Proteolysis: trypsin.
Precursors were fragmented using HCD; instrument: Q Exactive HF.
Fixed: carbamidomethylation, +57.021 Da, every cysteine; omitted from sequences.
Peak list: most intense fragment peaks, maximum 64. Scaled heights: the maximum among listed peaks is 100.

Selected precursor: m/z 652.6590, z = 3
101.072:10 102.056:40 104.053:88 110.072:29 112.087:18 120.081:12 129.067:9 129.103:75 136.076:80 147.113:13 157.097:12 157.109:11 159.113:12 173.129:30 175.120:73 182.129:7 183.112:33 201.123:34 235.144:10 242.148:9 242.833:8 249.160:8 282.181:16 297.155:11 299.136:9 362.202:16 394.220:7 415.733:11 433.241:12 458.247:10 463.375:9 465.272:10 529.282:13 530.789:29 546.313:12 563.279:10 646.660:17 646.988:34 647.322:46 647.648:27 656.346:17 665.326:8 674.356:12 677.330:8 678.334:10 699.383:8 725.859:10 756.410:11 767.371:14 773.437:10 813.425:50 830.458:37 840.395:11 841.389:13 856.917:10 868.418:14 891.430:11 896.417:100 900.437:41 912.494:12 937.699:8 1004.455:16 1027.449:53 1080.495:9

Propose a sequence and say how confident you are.
RSYVSSSEMVGGGLASGRR - 0.99

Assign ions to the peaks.
102.056 [immonium E], 104.053 [immonium M], 112.087 [immonium R-NH3], 129.103 [internal-VG-CO], 136.076 [immonium Y], 157.097 [internal-VG], 157.109 [y1-H2O], 175.120 [y1], 242.148 [internal-GLA], 297.155 [b5 2+], 415.733 [y9 2+], 458.247 [y4-NH3], 465.272 [y10 2+], 529.282 [y5-NH3], 530.789 [y11 2+], 546.313 [y5], 646.660 [precursor-H2O 3+], 646.988 [precursor-NH3 3+], 647.322 [precursor-NH3 3+ 13C], 699.383 [y7-NH3], 725.859 [y15 2+], 756.410 [y8-NH3], 767.371 [b7], 773.437 [y8], 813.425 [y9-NH3], 830.458 [y9], 856.917 [y17 2+], 868.418 [a8], 891.430 [b18 2+], 896.417 [b8], 900.437 [y18 2+], 912.494 [y10-NH3], 1027.449 [b9]

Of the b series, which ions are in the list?
b5, b7, b8, b9 and b18.

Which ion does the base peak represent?
Peak at m/z 896.417, assigned b8: the first 8 residues (RSYVSSSE), charge 1+.

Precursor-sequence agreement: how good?
m/z calculated: 652.6620. Resulting error: -4.7 ppm.